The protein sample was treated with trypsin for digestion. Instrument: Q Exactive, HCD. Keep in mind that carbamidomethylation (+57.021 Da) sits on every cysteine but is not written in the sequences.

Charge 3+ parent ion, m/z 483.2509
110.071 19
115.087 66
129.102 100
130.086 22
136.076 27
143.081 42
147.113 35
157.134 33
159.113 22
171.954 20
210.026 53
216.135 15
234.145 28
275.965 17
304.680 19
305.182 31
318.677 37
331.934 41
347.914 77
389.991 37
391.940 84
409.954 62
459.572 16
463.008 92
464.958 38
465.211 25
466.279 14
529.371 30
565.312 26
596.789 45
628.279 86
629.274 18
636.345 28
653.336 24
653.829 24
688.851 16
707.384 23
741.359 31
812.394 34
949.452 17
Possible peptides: {"AALKDHAIYCASK": "99%"}
Molecular formula: C63H102N18O19S | Backbone bonds with an ion: 11 of 12 | Precursor neutral mass: 1446.731 Da | Residues the ladder does not order: K4-D5
Assignments:
129.102 y1-H2O
628.279 y5
115.087 a2
596.789 y10 2+
143.081 b2
318.677 b6 2+
147.113 y1
812.394 y7
305.182 y3
741.359 y6
636.345 b6
234.145 y2
136.076 immonium Y
465.211 y4
653.336 y11 2+
707.384 b7
130.086 y1-NH3
110.071 immonium H
949.452 y8
459.572 y12 3+
688.851 y12 2+
216.135 y2-H2O